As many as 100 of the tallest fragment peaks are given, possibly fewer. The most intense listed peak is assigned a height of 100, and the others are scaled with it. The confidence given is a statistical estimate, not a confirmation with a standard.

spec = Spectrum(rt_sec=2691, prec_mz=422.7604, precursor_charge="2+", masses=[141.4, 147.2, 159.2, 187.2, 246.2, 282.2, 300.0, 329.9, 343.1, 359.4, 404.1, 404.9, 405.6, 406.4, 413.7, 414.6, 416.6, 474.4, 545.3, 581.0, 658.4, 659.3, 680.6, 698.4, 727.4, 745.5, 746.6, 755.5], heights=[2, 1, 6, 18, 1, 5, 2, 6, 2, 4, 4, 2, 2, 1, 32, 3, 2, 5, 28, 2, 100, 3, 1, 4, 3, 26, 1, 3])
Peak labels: y(1) = 147.2, y(2) = 246.2, y(3) = 359.4, y(4) = 474.4, y(5) = 545.3, y(6) = 658.4, y(6) 2+ = 329.9, y(7) = 745.5, b(2) = 187.2, b(7) = 698.4, y(7)-H2O = 727.4, b(3)-H2O = 282.2, a(2) = 159.2, p-H2O 2+ = 413.7, y(6) 13C = 659.3, y(7) 13C = 746.6
Call: VSLADLVK
Conf.: 99%
Also possible: none close
Chemical formula: C38H69N9O12
Mass error: -0.4 ppm
Explained intensity: 90%
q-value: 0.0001
Observed mass: 843.506 Da
Order taken from the database: none

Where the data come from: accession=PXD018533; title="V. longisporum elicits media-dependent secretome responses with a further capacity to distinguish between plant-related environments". The sample is from Verticillium longisporum. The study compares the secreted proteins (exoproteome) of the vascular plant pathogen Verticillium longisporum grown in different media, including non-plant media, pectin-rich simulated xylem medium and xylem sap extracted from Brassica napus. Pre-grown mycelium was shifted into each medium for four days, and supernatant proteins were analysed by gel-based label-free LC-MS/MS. Conditions of this sample: strain: Vl43; material: culture supernatant (exoproteome); medium: simulated xylem medium; time: 4 days in test medium after 4 days pre-culture. Digestion was done with trypsin. Which instrument and fragmentation? LTQ Orbitrap Velos and CID. MS2 resolution: low (0.5 m/z tolerance).